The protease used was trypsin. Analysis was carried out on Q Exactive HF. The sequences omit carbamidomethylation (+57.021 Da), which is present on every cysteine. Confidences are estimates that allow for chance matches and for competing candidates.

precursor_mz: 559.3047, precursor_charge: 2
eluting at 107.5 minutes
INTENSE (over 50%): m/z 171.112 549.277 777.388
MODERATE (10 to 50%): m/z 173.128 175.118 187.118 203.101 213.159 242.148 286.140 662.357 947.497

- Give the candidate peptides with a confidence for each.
  #1 AVAVDIPGYGR, probability 99%

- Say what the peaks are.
  b2: 171.11
y1: 175.12
b3: 242.15
AVD internal: 286.14
y5: 549.28
y6: 662.36
y7: 777.39
y9: 947.50

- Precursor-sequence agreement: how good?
  Error in ppm: +1.9 (calculated m/z 559.3037).

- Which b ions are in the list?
  b2 and b3.

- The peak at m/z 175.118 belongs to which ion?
  The peak at m/z 175.118 is the ion y1, which here means the last residue (R), charge 1+.

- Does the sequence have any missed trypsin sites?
  No missed cleavages.